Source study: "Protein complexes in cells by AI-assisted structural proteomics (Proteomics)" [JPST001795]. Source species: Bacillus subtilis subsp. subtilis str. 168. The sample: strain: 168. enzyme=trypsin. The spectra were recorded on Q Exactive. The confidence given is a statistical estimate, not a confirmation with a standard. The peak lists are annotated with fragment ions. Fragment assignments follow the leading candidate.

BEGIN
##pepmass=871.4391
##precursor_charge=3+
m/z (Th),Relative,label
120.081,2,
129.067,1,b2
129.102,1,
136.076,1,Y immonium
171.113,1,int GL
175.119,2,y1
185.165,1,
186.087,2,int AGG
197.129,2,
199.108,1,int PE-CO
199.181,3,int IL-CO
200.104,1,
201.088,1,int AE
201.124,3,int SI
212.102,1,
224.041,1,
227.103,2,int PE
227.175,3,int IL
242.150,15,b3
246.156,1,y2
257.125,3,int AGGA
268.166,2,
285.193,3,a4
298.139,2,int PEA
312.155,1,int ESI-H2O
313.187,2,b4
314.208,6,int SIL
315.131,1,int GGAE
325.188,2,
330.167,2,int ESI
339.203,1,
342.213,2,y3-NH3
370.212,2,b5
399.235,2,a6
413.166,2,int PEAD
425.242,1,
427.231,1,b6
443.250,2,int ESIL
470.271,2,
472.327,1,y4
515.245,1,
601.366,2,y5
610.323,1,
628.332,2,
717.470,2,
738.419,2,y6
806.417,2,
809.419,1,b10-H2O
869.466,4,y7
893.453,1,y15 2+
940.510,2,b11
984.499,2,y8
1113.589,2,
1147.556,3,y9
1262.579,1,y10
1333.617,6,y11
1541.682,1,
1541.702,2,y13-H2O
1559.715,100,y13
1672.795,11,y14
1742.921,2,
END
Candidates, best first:
1. AGLAGGAESILIPEADYDMHEIIAR, probability 0.99
PTMs: none
Chemical formula: C114H182N30O38S
Precursor mass error: +0.1 ppm
Intensity explained: 87%
Bond coverage: 18 of 24
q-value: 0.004
Organism: Bacillus subtilis
Measured neutral mass: 2611.295 Da